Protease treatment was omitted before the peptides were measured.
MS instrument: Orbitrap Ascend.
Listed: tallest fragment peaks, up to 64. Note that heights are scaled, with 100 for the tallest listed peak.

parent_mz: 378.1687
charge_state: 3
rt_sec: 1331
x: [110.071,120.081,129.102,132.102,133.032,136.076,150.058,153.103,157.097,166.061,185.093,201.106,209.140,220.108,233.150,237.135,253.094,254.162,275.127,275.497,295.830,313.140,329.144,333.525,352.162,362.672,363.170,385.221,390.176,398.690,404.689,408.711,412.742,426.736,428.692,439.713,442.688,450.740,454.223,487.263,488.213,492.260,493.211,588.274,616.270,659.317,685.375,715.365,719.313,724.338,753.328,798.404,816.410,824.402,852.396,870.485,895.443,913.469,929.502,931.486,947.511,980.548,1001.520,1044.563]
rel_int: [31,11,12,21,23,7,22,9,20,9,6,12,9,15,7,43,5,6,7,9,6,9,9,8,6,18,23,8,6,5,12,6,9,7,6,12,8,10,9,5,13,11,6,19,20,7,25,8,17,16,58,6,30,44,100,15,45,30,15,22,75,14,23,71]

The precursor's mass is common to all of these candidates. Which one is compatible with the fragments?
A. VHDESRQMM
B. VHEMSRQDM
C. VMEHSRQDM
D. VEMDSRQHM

A, which is VHDESRQMM.

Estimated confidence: confident, 98%
Assigned peaks: 852.396 [b7], 824.402 [a7], 237.135 [b2], 110.071 [H immonium], 150.058 [y1], 362.672 [b6^2], 724.338 [b6], 488.213 [internal DESR], 209.140 [a2], 352.162 [b3]